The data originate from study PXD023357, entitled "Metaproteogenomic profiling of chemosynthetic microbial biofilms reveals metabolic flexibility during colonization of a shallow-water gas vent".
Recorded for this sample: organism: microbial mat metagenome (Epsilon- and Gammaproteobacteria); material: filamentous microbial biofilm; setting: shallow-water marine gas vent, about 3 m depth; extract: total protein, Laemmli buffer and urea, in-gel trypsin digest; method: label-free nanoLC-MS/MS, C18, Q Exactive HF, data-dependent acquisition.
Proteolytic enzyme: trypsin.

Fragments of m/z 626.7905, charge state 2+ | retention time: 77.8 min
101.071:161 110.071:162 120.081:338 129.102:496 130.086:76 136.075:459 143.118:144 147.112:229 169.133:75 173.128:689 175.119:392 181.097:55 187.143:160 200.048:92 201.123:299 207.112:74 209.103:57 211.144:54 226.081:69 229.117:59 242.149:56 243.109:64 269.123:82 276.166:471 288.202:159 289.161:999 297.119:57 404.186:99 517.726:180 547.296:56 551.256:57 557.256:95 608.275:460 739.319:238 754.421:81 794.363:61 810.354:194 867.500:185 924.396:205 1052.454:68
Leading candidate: SIQNAMGFN(+0.98)NR, strong; else SIQNAMGFNN(+0.98)R, very weak
The site of the modification is ambiguous.
Elemental formula: C51H81N17O18S; Monoisotopic mass: 1251.5666 Da; Precursor mass error: -0.1 ppm; Explained intensity: 54%; Bonds covered: 9 of 10
Fragment assignments for the first candidate: y1 (175.119) | y2 (289.161) | y3 (404.186) | y4 (551.256) | y5 (608.275) | y6 (739.319) | y7 (810.354) | y8 (924.396) | y9 (1052.454) | b2 (201.123) | a2 (173.128) | IQ internal (242.149) | QN internal (243.109) | Imm-Q (101.071) | Imm-F (120.081)